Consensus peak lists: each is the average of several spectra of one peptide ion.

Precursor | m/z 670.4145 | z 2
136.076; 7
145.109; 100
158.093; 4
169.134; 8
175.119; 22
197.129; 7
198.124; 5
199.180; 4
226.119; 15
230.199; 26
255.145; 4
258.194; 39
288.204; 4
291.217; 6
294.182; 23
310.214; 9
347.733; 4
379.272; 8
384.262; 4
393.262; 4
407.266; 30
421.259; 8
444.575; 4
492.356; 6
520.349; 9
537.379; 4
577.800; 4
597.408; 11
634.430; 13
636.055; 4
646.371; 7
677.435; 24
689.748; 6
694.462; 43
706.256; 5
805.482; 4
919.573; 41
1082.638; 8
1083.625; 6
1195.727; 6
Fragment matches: y1 +R = 175.119 | y2 +I = 288.204 | y5 +PVL = 597.408 | y6 +P = 694.462 | y6 2+ = 347.733 | y8 +PQ = 919.573 | y9 +Y = 1082.638 | b1 +[iTRAQ4plex]-L = 258.194 | b2 +Y = 421.259 | b4 +PQ = 646.371 | y1-NH3 = 158.093 | y3-NH3 = 384.262 | y6-NH3 = 677.435 | a1 = 230.199 | a2 = 393.262 | PV-CO internal = 169.134 | PV internal = 197.129 | PQ-CO internal = 198.124 | PQ internal = 226.119 | PPV internal = 294.182 | PVL internal = 310.214 | PPVL internal = 407.266 | PPVLI internal = 520.349 | imm(Y) = 136.076 | cleaved tag = 145.109 | y9 isotope = 1083.625
Interpretation: [iTRAQ4plex]-LYPQPPVLIR
Conf.: confident
Modified residues: an iTRAQ 4-plex tag on the N-terminus | Formula: C62[13C]3H106N15[15N]O14 | Monoisotopic mass: 1338.8145 Da | Bond coverage: 6 of 9

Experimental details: The sample material stems from Arabidopsis thaliana. The experiment used HCD for fragmentation.